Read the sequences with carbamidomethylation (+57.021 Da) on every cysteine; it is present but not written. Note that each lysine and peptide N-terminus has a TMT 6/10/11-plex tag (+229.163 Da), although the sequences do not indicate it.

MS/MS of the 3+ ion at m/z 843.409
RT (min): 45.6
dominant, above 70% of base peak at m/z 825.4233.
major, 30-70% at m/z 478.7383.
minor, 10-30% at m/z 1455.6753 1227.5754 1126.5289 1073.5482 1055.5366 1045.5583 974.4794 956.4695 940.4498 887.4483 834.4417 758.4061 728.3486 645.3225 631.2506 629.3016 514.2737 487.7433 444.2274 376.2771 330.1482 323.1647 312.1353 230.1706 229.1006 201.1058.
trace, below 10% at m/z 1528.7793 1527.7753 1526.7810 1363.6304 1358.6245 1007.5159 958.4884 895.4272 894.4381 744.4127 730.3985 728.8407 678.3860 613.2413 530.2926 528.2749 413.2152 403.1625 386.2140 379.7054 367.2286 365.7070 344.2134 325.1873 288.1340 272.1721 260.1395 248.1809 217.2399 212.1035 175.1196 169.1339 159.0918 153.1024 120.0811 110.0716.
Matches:
1) HYDLESVPMTWDPVDQNPR | 99%
Molecular formula: C109[13C]4H167N28[15N]O35S
Calculated mass: 2527.2005 Da
Share of listed intensity explained: 79%
From protein: RNA helicase (Mov10, A6K3P8)
Location: 358-376
Neutral mass: 2527.205 Da
Residues the ladder does not order: P13-V14
Peak labels:
y1 175.1196
y2 272.1721
y3 386.2140
y4 514.2737
y5 629.3016
y7 825.4233
y7²⁺ 413.2152
y8 940.4498
y9 1126.5289
y10 1227.5754
y11 1358.6245
y12 1455.6753
b1 367.2286
b2 530.2926
b3 645.3225
b3²⁺ 323.1647
b4 758.4061
b4²⁺ 379.7054
b5 887.4483
b5²⁺ 444.2274
b6 974.4794
b6²⁺ 487.7433
b7 1073.5482
b6-H2O 956.4695
b6-H2O²⁺ 478.7383
b7-H2O 1055.5366
b7-H2O²⁺ 528.2749
a7 1045.5583
int(PM-CO) 201.1058
int(NP) 212.1035
int(PM) 229.1006
int(TW-CO) 260.1395
int(TW) 288.1340
int(PMT) 330.1482
int(TWD) 403.1625
H immonium 110.0716
W immonium 159.0918
tag ion 230.1706

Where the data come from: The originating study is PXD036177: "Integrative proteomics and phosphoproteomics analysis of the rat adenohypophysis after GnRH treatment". Organism of origin: Rattus norvegicus. Sample details: material: adenohypophysis; multiplexed conditions: negative control and GnRH (gonadorelin) treated. Protease used: trypsin. Setup: Q Exactive HF, HCD.